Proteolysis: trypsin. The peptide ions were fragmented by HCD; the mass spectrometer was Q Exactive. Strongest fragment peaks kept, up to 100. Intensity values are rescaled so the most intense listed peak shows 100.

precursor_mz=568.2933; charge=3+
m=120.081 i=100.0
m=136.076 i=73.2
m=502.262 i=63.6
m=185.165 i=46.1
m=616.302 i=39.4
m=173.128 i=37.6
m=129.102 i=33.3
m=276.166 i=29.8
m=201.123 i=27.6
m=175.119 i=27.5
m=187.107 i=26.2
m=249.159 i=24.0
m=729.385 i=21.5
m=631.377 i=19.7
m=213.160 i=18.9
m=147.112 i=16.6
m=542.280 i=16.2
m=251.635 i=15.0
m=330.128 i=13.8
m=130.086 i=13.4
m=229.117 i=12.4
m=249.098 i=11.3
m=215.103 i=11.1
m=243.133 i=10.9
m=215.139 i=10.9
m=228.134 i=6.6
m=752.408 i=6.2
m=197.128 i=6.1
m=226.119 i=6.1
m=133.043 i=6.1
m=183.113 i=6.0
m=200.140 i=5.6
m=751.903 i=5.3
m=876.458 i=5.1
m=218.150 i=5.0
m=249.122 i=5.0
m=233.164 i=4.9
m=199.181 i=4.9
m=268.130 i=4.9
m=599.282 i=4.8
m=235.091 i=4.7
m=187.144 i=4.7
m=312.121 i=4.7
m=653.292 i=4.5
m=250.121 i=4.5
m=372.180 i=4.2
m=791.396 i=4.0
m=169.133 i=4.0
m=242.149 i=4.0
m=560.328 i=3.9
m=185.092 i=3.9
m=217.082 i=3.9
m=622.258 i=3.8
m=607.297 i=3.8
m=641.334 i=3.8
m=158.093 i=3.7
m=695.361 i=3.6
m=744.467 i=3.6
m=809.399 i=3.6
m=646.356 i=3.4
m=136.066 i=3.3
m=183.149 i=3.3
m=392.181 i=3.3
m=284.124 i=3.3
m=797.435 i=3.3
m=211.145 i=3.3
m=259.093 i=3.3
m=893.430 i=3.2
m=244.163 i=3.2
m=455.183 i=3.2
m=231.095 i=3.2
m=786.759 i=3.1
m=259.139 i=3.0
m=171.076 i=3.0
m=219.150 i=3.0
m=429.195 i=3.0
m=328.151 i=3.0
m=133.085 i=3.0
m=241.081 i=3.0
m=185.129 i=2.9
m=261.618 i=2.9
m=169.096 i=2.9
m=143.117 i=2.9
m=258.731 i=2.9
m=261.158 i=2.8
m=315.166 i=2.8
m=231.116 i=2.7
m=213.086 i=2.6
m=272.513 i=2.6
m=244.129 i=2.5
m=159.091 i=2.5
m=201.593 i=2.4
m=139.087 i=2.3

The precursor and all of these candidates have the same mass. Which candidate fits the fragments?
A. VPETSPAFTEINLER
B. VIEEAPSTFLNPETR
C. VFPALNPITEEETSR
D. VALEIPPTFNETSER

B. Compare the matched b and y ions: 2 for A, 9 for B, 1 for C and 1 for D.

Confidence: firm, 99%
Peak annotations:
175.12 → y1
276.17 → y2
502.26 → y4
251.64 → y4^2
616.30 → y5
729.39 → y6
876.46 → y7
213.16 → b2
542.28 → b5
158.09 → y1-17
259.14 → y2-17
599.28 → y5-17
809.40 → b8-18
185.17 → a2
169.10 → internal-AP
185.09 → internal-PS
200.14 → internal-LN-28
213.09 → internal-ET-18
215.14 → internal-IE-28
228.13 → internal-LN
231.10 → internal-ET
233.16 → internal-FL-28
241.08 → internal-EE-18
243.13 → internal-IE
249.12 → internal-TF
259.09 → internal-EE
261.16 → internal-FL
312.12 → internal-EEA-18
328.15 → internal-PET
330.13 → internal-EEA
120.08 → imm F